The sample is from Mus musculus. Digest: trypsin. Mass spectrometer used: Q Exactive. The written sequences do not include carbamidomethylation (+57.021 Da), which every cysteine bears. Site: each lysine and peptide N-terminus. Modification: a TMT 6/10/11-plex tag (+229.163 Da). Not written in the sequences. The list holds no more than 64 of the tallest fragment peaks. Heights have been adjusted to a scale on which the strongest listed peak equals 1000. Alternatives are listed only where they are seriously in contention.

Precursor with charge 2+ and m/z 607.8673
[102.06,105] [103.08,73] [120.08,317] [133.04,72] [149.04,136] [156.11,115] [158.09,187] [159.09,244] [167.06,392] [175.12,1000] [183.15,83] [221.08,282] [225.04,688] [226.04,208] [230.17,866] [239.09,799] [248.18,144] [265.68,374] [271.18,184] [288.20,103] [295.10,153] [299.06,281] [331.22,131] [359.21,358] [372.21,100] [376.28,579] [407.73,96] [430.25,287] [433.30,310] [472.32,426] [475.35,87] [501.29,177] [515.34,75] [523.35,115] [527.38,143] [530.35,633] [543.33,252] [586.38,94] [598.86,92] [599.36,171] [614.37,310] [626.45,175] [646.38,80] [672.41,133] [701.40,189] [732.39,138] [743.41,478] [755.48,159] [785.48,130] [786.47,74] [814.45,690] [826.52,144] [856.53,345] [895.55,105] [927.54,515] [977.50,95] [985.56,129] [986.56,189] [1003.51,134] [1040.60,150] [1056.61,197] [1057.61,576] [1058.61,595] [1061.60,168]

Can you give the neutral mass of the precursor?
1213.720 Da; that is (m/z − 1.00728) times 2.

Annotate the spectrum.
- 175.12: y1
- 288.20: y2
- 472.32: y4
- 672.41: y6
- 785.48: y7
- 856.53: y8
- 359.21: b1
- 430.25: b2
- 543.33: b3
- 614.37: b4
- 743.41: b5
- 814.45: b6
- 927.54: b7
- 158.09: y1-NH3
- 271.18: y2-NH3
- 331.22: a1
- 515.34: a3
- 586.38: a4
- 598.86: precursor-H2O++
- 102.06: immonium E
- 230.17: whole tag

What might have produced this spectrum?
EAIAEALLR
Reliability: high, 99%
Other contenders: none close

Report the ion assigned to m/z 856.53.
The peak at m/z 856.53 is the ion y8, which here means the last 8 residues (AIAEALLR), charge 1+.

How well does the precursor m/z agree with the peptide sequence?
Calculated m/z 607.8689 implies an error of -2.7 ppm.